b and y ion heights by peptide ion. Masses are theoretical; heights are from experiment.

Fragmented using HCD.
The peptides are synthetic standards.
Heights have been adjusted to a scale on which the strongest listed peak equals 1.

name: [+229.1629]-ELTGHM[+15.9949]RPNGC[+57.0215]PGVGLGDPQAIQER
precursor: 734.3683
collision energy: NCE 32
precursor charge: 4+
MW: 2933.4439
ProductMz	Rel. Int.	ion
1183.61	0.19	y11
1126.59	0.04	y10
1047.51	0.25	b18^2
1013.50	0.33	y9
989.99	0.05	b17^2
961.48	0.06	b16^2
956.48	0.10	y8
904.94	0.47	b15^2
876.43	0.24	b14^2
841.45	1.00	y7
827.40	0.43	y16^2
826.90	0.55	b13^2
767.42	0.02	b5
749.86	0.29	b11^2
744.40	0.13	y6
698.67	0.06	b18^3
669.84	0.04	b10^2
641.84	0.01	y12^2
641.33	0.03	b9^2
630.37	0.02	b4
616.34	0.29	y5
603.63	0.13	b15^3
592.31	0.01	y11^2
584.62	0.05	b14^3
551.60	0.34	b13^3
545.30	0.15	y4
535.78	0.02	b7^2
532.59	0.02	b12^3
500.24	0.16	b11^3
478.74	0.03	y8^2
472.30	0.02	b2
432.22	0.11	y3
421.23	0.47	y7^2
384.22	0.02	b5^2
359.21	0.03	b1
304.16	0.03	y2
175.12	0.09	y1
//

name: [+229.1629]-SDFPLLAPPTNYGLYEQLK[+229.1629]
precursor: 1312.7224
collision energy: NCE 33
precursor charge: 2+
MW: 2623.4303
ProductMz	Rel. Int.	ion
1722.93	0.04	y13
1651.89	0.27	y12
1554.84	0.04	y11
1457.78	0.02	y10
1356.74	0.02	y9
1242.69	0.03	y8
1079.63	0.07	y7
1070.61	0.02	b8
1023.58	0.02	y16^2
1022.61	0.02	y6
973.56	1.00	b7
909.52	0.08	y5
902.52	0.69	b6
861.97	0.01	y13^2
826.45	0.37	y12^2
789.43	0.41	b5
746.46	0.09	y4
676.35	0.12	b4
617.42	0.14	y3
579.30	0.56	b3
489.36	0.12	y2
432.23	0.80	b2
376.28	0.24	y1
317.20	0.06	b1
//

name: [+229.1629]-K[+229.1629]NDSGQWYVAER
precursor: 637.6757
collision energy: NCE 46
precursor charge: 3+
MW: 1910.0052
ProductMz	Rel. Int.	ion
1324.59	0.06	y11
1210.55	0.04	y10
1095.52	0.33	y9
1088.61	0.18	b6
1008.49	0.09	y8
960.55	0.09	b5
951.47	0.04	y7
823.41	0.16	y6
816.50	0.10	b3
804.43	0.03	b10^2
719.38	0.05	b8^2
701.47	0.02	b2
637.85	0.19	b7^2
637.33	0.25	y5
544.81	0.97	b6^2
480.78	0.20	b5^2
474.27	0.18	y4
452.27	0.12	b4^2
408.75	0.78	b3^2
375.20	0.18	y3
351.24	0.06	b2^2
304.16	0.07	y2
294.22	0.05	b1^2
175.12	1.00	y1
//

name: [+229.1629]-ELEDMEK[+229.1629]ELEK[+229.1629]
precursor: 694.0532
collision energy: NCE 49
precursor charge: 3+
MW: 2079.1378
ProductMz	Rel. Int.	ion
976.45	0.10	b6
847.41	0.10	b5
747.45	0.08	y4
731.88	0.02	b8^2
716.37	0.54	b4
682.90	0.02	y7^2
667.36	0.01	b7^2
618.40	0.12	y3
617.38	0.01	y6^2
601.34	0.17	b3
552.86	0.03	y5^2
505.32	0.17	y2
472.30	0.21	b2
376.28	0.42	y1
359.21	1.00	b1
//

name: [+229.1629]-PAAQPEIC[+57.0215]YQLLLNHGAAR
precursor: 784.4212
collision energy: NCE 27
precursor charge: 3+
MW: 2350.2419
ProductMz	Rel. Int.	ion
1415.72	0.10	y12
1387.69	0.04	b10
1259.63	0.08	b9
1255.69	0.10	y11
1096.57	0.22	b8
1092.63	0.22	y10
1089.07	0.06	b18^2
1053.55	0.04	b17^2
1018.04	0.02	b16^2
989.52	0.06	b15^2
964.57	0.37	y9
936.54	0.47	b7
877.95	0.04	y15^2
851.48	0.57	y8
823.45	0.51	b6
764.91	0.10	y13^2
738.40	0.59	y7
708.36	0.14	y12^2
628.35	0.12	y11^2
625.32	0.51	y6
597.36	1.00	b4
546.82	0.08	y10^2
511.27	0.24	y5
482.79	0.10	y9^2
426.25	0.14	y8^2
398.26	0.04	b2
374.21	0.27	y4
369.70	0.08	y7^2
317.19	0.06	y3
313.16	0.06	y6^2
256.14	0.04	y5^2
246.16	0.06	y2
175.12	0.10	y1
//